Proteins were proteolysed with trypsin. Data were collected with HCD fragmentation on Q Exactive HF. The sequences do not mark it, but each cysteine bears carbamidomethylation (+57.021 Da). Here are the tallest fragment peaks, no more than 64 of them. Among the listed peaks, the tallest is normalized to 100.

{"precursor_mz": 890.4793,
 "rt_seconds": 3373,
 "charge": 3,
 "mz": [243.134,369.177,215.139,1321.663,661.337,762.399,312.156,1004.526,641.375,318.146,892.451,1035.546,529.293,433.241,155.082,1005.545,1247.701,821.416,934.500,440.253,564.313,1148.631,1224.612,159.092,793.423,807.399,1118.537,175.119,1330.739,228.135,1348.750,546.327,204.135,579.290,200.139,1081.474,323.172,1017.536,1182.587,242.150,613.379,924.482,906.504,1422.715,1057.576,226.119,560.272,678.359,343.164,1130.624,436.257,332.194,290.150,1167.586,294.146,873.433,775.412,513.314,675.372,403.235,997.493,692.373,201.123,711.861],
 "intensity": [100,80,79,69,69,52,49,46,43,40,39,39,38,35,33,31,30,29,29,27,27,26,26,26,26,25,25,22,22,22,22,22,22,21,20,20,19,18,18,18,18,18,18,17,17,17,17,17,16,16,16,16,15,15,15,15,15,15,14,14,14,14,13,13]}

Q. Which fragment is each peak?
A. y2 204.135, y3 332.194, y4 433.241, y5 546.327, y6 675.372, y7 762.399, y9 1004.526, y10 1167.586, y11 1224.612, y12 1321.663, y12 2+ 661.337, y13 1422.715, y13 2+ 711.861, b2 243.134, b8 821.416, b9 934.500, b10 1035.546, b11 1148.631, b12 1247.701, b13 1348.750, y5-NH3 529.293, y8-H2O 873.433, b10-H2O 1017.536, b11-H2O 1130.624, b13-H2O 1330.739, a2 215.139, a8 793.423, a9 906.504, internal PG 155.082, internal VT 201.123, internal LGG 228.135, internal PGY 318.146, internal LGGD 343.164, internal PGYIE 560.272

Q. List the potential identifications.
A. IELGGDVHITIVTPGYIESELTQGK [0.99]